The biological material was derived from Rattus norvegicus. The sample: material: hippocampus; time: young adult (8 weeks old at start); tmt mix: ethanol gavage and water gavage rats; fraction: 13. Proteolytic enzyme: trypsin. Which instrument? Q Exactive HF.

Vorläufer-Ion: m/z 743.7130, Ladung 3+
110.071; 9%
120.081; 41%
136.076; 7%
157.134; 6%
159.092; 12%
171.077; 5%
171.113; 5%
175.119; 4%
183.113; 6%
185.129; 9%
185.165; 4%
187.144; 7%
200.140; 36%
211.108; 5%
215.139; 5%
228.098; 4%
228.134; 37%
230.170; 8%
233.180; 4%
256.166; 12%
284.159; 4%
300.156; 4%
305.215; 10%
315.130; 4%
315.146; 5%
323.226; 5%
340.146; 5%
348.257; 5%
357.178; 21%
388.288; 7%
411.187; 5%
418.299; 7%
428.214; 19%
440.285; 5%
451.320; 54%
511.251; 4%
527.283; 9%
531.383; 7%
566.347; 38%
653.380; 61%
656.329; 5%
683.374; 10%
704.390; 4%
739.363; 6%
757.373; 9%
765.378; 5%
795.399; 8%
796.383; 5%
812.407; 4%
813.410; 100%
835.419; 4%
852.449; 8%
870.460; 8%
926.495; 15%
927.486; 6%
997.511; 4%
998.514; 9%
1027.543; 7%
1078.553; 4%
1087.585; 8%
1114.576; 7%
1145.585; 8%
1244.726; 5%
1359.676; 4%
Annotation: y1 +K[TMTpro] = 451.320, y2 +D = 566.347, y3 +S = 653.380, y4 +C[Carbamidomethyl] = 813.410, y5 +I = 926.495, y6 +T = 1027.543, y7 +S = 1114.576, y10 +GST = 1359.676, b2 +NL = 228.134, b3 +E = 357.178, b4 +A = 428.214, b5 +V = 527.283, b6 +E = 656.329, b7 +T = 757.373, b8 +L = 870.460, b9 +G = 927.486, y4-H2O = 795.399, y4-NH3 = 796.383, b2-NH3 = 211.108, b4-NH3 = 411.187, b7-H2O = 739.363, b8-H2O = 852.449, a2 = 200.140, internal AV = 171.113, internal TL-CO = 187.144, internal TL = 215.139, internal EAV = 300.156, cleaved tag = 305.215
Sequence: NLEAVETLGSTSTIC[Carbamidomethyl]SDK[TMTpro]
Probability correct: 0.99
Other contenders: none found
Precursor error: +0.2 ppm; Explained intensity: 67%